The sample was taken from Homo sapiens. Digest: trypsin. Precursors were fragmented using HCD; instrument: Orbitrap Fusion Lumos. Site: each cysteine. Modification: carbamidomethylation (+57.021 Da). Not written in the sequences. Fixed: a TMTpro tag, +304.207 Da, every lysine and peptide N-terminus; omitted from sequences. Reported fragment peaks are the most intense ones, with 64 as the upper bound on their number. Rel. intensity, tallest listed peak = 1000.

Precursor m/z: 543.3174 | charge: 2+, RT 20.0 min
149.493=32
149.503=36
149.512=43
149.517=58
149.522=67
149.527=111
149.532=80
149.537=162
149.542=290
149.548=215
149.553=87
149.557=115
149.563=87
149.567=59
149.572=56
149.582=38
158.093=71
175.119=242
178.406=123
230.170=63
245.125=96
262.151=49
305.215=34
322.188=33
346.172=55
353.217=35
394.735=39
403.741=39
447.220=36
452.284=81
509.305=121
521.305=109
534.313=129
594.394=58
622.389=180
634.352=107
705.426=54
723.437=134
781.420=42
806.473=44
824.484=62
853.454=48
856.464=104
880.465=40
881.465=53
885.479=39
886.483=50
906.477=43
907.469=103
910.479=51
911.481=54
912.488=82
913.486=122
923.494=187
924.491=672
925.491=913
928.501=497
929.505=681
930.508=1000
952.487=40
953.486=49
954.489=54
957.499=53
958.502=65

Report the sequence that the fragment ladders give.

Given a precursor m/z of 543.3174 and a charge of 2+, the neutral mass equals 1084.620 Da.

y ions read from the C-terminal end; the starting point is water plus a proton (19.018):
y1 175.119: +156.101 = R
y2 262.151: +87.032 = S
y? 634.352: +372.201 = a gap that this step does not resolve
Remaining mass between the last y ion and MH+: 451.28 = F with the terminal +304.21

The b series goes from the N-terminus, and its starting value is a proton (1.007):
b1 452.284: +451.277 = F with the terminal +304.21
b2 509.305: +57.021 = G
b3 622.389: +113.084 = L/I
b4 723.437: +101.048 = T
b5 824.484: +101.047 = T
From the final b ion to the full peptide (MH+, water subtracted): 243.13 = maybe R + S; order not shown

The spectrum matches FGLTTSR, whose calculated mass is 1084.620 Da. Note that the steps do not separate L from I.

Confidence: high
Assigned peaks: 175.119 = y1, 262.151 = y2, 634.352 = y6, 452.284 = b1, 509.305 = b2, 622.389 = b3, 723.437 = b4, 824.484 = b5, 158.093 = y1-NH3, 245.125 = y2-NH3, 346.172 = y3-NH3, 447.220 = y4-NH3, 705.426 = b4-H2O, 806.473 = b5-H2O, 594.394 = a3, 534.313 = parent-H2O^2+, 305.215 = tag ion